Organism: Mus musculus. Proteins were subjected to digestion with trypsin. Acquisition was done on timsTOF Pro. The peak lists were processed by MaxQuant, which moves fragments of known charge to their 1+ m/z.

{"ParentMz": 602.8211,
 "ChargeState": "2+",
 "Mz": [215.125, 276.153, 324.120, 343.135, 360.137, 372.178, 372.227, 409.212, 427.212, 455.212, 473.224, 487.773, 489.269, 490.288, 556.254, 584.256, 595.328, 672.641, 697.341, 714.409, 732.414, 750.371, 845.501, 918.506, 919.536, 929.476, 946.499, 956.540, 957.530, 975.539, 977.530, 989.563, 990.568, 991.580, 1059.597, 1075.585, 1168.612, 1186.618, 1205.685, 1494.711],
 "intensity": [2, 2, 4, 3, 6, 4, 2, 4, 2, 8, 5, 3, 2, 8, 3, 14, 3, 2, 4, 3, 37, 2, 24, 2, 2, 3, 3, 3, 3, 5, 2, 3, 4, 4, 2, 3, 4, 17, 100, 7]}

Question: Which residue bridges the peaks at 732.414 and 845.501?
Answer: Observed difference: 113.087. Matching residue: leucine or isoleucine (L/I). Residue mass: 113.084.

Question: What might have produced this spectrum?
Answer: {"ETELELK[+86.0368]EK": 0.90}

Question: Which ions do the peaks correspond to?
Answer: 276.153 y2, 360.137 b3, 372.178 internal-ELE, 455.212 b4-H2O, 473.224 b4, 487.773 y7^2+, 490.288 y3, 584.256 b5-H2O, 697.341 b6-H2O, 714.409 y5-H2O, 732.414 y5, 845.501 y6, 929.476 b7, 956.540 y7-H2O, 957.530 y7-NH3, 1075.585 y8

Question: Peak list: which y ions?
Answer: y2, y3, y5, y6, y7 and y8.